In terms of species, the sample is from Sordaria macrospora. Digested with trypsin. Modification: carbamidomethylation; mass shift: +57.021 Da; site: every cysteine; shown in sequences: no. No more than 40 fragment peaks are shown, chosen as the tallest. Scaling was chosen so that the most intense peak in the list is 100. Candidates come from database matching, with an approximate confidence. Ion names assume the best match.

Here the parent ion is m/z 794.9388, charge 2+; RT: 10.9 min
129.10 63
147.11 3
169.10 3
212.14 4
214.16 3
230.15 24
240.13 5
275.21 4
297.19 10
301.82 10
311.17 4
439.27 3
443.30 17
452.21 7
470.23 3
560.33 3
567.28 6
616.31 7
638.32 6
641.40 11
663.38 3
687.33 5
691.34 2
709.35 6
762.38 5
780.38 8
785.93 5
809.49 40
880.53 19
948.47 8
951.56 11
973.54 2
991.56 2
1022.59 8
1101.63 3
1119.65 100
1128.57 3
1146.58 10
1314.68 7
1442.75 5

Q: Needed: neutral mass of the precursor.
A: 1587.863 Da [(m/z − 1.00728) × 2].

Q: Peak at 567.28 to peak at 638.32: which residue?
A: That is a gap of 71.04, so it matches alanine (A) (residue mass 71.04).

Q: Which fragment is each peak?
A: [(129.10, "y1-H2O+"), (147.11, "y1+"), (169.10, "internal PA"), (212.14, "internal TK-H2O"), (230.15, "internal TK"), (240.13, "internal PAA"), (275.21, "y2+"), (297.19, "internal KPA"), (311.17, "internal PAAA"), (443.30, "y4+"), (452.21, "b4-H2O+"), (470.23, "b4+"), (560.33, "y12++"), (567.28, "b5+"), (638.32, "b6+"), (641.40, "y6+"), (691.34, "b7-H2O+"), (709.35, "b7+"), (762.38, "b8-H2O+"), (780.38, "b8+"), (785.93, "p-H2O++"), (809.49, "y8+"), (880.53, "y9+"), (948.47, "b10+"), (951.56, "y10+"), (1022.59, "y11+"), (1101.63, "y12-H2O+"), (1119.65, "y12+"), (1128.57, "b12-H2O+"), (1146.58, "b12+"), (1314.68, "b14+"), (1442.75, "b15+")]

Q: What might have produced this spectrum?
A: {"[-17.0265]-QETKPAAAPAPTPAKK": "near certain"}

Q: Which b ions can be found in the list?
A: b4, b5, b6, b7, b8, b10, b12, b14 and b15.

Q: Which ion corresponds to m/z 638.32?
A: The signal at m/z 638.32 corresponds to b6+, namely the first 6 residues (QETKPA), charge 1+.

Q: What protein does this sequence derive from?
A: dihydrolipoyllysine-residue succinyltransferase (SMACR_08326, A0A8S8ZL88), residues 155 to 170.